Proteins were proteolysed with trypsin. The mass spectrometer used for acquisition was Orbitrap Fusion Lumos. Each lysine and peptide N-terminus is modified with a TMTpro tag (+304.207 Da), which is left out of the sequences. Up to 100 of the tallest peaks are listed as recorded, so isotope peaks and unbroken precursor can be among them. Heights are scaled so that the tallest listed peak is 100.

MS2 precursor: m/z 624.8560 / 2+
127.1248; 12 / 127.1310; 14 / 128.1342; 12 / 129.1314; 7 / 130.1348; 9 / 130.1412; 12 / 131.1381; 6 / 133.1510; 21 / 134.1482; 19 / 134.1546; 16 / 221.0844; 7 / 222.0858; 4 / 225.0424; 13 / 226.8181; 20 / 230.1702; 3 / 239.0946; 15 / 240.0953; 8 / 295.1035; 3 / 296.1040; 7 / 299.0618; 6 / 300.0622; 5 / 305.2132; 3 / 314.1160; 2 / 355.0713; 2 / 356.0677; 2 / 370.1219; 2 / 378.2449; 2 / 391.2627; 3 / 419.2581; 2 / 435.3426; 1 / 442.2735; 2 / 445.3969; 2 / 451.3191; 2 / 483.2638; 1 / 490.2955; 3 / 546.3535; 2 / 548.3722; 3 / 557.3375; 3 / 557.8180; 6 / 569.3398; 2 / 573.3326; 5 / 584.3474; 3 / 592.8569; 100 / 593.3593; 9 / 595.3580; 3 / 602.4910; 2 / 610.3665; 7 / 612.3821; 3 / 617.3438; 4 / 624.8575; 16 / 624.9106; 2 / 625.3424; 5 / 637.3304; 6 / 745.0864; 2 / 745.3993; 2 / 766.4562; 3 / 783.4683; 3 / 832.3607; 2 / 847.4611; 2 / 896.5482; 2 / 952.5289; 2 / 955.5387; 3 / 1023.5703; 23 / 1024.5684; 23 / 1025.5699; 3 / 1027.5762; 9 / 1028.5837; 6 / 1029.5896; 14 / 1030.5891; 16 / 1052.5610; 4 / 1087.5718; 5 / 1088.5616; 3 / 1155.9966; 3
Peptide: NAM[Oxidation]PLLNR
Confidence: 0.90
Formula: C47[13C]7H94N14[15N]2O15S
Mass error: -0.5 ppm
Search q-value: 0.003
Assignments:
612.38: y5
419.26: b1
490.30: b2
637.33: b3
847.46: b5
595.36: y5-NH3
766.46: y7-CH4SO
573.33: b3-CH4SO
783.47: b5-CH4SO
896.55: b6-CH4SO
391.26: a1
592.86: p-CH4SO++
624.86: p++
305.21: cleaved tag
127.12: reporter
127.13: reporter
128.13: reporter
129.13: reporter
130.13: reporter
130.14: reporter
131.14: reporter
133.15: reporter
134.15: reporter
134.15: reporter
593.36: p-CH4SO++ 13C